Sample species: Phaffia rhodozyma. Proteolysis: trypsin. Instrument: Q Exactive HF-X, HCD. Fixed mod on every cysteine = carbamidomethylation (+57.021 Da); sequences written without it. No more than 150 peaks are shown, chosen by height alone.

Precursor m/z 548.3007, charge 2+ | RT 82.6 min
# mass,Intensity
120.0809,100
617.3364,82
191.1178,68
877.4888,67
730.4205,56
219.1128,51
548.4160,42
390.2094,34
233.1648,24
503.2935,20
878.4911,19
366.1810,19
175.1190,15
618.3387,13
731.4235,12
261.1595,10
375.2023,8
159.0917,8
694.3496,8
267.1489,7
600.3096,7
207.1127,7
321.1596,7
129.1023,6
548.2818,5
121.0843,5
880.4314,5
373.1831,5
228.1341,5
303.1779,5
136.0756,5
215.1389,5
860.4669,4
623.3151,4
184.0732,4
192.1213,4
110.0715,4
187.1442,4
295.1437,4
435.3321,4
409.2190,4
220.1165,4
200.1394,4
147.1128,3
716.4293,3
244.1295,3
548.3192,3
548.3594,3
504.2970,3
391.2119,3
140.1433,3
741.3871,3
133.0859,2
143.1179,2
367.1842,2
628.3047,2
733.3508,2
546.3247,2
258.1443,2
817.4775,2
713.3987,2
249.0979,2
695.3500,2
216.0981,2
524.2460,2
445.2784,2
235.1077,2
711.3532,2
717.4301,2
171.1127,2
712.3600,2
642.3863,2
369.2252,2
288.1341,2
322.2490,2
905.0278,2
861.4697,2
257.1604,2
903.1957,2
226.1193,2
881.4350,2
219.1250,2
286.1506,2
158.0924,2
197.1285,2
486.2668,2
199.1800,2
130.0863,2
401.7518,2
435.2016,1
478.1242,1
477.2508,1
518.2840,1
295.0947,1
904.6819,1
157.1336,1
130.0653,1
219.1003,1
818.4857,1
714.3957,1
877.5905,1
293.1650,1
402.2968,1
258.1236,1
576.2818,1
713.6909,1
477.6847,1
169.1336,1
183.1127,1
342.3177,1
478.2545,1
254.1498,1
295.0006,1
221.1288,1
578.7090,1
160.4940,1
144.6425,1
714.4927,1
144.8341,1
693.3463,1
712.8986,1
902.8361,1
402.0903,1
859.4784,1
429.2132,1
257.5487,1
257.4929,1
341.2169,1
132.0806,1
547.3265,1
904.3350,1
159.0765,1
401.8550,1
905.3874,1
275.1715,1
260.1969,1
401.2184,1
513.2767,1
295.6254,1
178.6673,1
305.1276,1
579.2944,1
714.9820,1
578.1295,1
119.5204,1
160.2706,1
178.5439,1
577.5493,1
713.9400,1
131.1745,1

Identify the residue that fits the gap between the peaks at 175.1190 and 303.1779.
The spacing comes out at 128.0589. That corresponds to glutamine (Q), residue mass 128.0586.

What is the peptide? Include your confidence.
AFFLNISQR
Certainty: 99%

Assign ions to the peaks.
120.0809 -> imm(F), 121.0843 -> imm(F) isotope, 158.0924 -> y1-NH3+, 175.1190 -> y1+, 191.1178 -> a2+, 192.1213 -> a2+ isotope, 200.1394 -> int LN-CO, 216.0981 -> int SQ, 219.1128 -> b2+, 220.1165 -> b2+ isotope, 228.1341 -> int LN, 233.1648 -> int FL-CO, 261.1595 -> int FL, 267.1489 -> int FF-CO, 286.1506 -> y2-NH3+, 295.1437 -> int FF, 303.1779 -> y2+, 341.2169 -> int LNI, 366.1810 -> b3+, 367.1842 -> b3+ isotope, 373.1831 -> y3-NH3+, 375.2023 -> int FLN, 390.2094 -> y3+, 391.2119 -> y3+ isotope, 486.2668 -> y4-NH3+, 503.2935 -> y4+, 504.2970 -> y4+ isotope, 576.2818 -> b5-NH3+, 600.3096 -> y5-NH3+, 617.3364 -> y5+, 618.3387 -> y5+ isotope, 713.3987 -> y6-NH3+, 714.3957 -> y6-NH3+ isotope, 730.4205 -> y6+, 731.4235 -> y6+ isotope, 859.4784 -> y7-H2O+, 860.4669 -> y7-NH3+, 861.4697 -> y7-NH3+ isotope, 877.4888 -> y7+, 878.4911 -> y7+ isotope

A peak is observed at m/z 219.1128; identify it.
m/z 219.1128 is assigned as b2+, that is, the first 2 residues (AF), charge 1+.